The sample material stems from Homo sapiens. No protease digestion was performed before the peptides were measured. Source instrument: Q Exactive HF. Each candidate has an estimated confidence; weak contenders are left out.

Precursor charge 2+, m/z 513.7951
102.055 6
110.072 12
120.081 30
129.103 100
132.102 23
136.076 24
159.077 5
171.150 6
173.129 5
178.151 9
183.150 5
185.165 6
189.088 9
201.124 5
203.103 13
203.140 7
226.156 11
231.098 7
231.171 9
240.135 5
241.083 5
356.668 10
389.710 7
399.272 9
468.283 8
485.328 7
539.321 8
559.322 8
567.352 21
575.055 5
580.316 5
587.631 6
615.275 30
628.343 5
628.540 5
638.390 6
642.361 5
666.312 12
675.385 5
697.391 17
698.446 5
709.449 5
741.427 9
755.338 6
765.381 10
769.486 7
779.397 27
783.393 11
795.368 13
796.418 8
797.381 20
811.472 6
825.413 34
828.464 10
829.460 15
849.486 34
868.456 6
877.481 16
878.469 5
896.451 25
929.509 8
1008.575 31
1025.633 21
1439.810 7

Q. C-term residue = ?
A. Leucine or isoleucine, symbol L/I.

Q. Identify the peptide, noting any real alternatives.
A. QEAPKELVI (confident)

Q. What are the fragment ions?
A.
ion	m/z
immonium E	102.055
y1	132.102
y2	231.171
b2-NH3	241.083
b7-H2O++	389.710
b6-NH3	666.312
y6	698.446
y7	769.486
b7-NH3	779.397
b7	796.418
b8-H2O	877.481
b8-NH3	878.469

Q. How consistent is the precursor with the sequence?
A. Theory gives m/z 513.7951; the error is then -0.1 ppm.